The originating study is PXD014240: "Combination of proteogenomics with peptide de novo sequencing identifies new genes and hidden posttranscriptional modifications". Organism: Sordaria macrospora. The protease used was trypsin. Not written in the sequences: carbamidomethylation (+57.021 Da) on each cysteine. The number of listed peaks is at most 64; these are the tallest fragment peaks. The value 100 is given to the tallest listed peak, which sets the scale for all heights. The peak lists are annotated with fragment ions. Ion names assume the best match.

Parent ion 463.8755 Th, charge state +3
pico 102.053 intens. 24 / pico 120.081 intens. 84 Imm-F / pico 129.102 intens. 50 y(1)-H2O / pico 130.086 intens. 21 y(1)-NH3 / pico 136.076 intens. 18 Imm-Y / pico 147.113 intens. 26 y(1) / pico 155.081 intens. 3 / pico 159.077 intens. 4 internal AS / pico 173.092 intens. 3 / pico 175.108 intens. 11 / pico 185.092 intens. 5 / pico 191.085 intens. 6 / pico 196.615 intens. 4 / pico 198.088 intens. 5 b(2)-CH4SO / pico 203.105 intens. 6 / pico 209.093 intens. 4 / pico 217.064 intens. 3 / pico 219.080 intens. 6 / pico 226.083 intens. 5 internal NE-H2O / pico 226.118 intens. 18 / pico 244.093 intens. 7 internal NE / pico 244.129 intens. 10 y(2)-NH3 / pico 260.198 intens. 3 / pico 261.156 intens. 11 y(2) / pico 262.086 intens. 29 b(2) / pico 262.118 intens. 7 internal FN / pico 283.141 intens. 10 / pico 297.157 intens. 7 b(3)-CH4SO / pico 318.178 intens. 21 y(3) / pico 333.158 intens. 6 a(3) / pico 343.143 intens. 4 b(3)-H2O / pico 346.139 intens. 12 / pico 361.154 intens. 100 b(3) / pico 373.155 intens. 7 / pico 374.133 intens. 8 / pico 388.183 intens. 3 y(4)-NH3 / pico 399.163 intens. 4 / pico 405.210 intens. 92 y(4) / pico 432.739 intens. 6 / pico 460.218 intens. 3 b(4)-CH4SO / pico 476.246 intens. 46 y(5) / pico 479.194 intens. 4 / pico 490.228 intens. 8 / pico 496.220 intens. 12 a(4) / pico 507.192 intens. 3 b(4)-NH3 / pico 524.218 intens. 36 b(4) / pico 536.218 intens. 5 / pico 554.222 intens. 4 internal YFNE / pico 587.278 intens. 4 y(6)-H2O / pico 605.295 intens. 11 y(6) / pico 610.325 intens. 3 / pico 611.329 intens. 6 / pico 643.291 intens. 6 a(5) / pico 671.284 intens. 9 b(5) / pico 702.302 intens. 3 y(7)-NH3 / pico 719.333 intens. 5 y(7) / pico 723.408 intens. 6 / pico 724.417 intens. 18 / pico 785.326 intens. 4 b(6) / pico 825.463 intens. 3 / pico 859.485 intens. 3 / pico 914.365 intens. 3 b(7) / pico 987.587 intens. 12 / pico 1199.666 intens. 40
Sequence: M[Oxidation]NVYFNEASGNK
Probability correct: 99%
Formula: C59H88N16O21S
Calculated monoisotopic mass: 1388.6031 Da
Precursor mass error: +1.2 ppm
Share of listed intensity explained: 72%
Cleavages seen: 10 of 11
Protein: Tubulin beta chain (SMACR_00640, A0A8S8ZB69)